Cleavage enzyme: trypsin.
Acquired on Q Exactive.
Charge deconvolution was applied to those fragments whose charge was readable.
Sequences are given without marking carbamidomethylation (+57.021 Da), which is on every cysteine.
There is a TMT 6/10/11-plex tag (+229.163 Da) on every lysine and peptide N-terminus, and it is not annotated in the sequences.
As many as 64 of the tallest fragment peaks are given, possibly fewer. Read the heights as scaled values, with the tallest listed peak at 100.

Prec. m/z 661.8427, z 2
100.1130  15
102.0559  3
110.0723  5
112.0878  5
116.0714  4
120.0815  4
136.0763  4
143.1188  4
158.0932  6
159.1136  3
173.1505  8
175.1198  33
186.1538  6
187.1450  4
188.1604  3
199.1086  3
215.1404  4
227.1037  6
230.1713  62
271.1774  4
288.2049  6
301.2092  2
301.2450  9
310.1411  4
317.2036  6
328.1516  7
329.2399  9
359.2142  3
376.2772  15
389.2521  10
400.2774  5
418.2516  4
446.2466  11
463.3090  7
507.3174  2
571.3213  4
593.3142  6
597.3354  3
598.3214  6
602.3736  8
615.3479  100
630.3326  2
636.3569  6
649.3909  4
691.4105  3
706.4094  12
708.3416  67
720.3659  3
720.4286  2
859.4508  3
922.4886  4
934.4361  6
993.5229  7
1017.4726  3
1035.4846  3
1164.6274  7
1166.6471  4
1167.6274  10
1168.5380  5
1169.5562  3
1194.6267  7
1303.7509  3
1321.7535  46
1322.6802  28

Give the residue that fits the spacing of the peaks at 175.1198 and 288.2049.
The gap comes to 113.0851. The residue that fits is leucine or isoleucine (L/I), residue mass 113.0841.

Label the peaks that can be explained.
175.1198 y1 +R, 288.2049 y2 +I, 389.2521 y3 +T, 615.3479 y5 +PE, 317.2036 b1 +S, 446.2466 b2 +E, 593.3142 b3 +F, 708.3416 b4 +D, 934.4361 b6 +PE, 1035.4846 b7 +T, 158.0932 y1-NH3, 271.1774 y2-NH3, 597.3354 y5-H2O, 598.3214 y5-NH3, 1017.4726 b7-H2O, 418.2516 a2, 1322.6802 parent, 187.1450 int(TI-CO), 199.1086 int(PE-CO), 215.1404 int(TI), 227.1037 int(PE), 310.1411 int(PET-H2O), 328.1516 int(PET), 102.0559 E immonium, 112.0878 R-NH3 immonium, 120.0815 F immonium, 230.1713 whole tag

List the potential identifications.
SEFDPETIR
Match confidence: 0.99
Not ruled out: none close

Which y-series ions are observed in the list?
y1, y2, y3 and y5.

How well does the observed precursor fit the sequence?
Using the theoretical m/z of 661.8431, one obtains an error of -0.6 ppm.